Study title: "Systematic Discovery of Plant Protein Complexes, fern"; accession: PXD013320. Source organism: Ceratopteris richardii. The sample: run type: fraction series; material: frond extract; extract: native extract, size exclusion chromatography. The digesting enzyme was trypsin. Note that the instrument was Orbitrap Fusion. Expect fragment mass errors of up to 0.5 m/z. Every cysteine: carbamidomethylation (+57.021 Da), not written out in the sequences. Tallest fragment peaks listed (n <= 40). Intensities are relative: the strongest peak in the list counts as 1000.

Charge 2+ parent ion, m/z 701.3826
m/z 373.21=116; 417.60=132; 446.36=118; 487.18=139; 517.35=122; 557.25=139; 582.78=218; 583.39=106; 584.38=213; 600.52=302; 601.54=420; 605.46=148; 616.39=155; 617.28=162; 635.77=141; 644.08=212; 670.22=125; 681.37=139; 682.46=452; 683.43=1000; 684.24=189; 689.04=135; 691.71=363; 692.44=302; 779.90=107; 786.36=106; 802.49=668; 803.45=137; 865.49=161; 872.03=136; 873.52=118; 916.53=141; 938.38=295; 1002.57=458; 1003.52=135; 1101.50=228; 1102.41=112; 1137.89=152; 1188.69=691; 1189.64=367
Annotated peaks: 446.36 is y(4), 487.18 is b(5), 517.35 is y(5), 583.39 is b(6)-NH3, 600.52 is b(6), 616.39 is y(6), 681.37 is b(7)-H2O, 692.44 is parent-H2O²⁺, 786.36 is b(8), 802.49 is y(8), 803.45 is y(8) isotope, 1002.57 is y(10), 1003.52 is y(10) isotope, 1188.69 is y(12), 1189.64 is y(12) isotope
Rank 1: NVGESLVSVADIAK [99%]
Mods: none
Formula: C60H104N16O22
Monoisotopic mass: 1400.7511 Da
Matched intensity: 41%
Cleavages seen: 7 of 13
Protein: phosphoglucomutase (alpha-D-glucose-1,6-bisphosphate-dependent) (KP509_23G070000, A0A8T2S3I0)
Position in protein: 478-491
Taxon: Ceratopteris richardii
Residues whose order the peaks leave open: N1-V2, G3-E4, V7-S8, D11-K14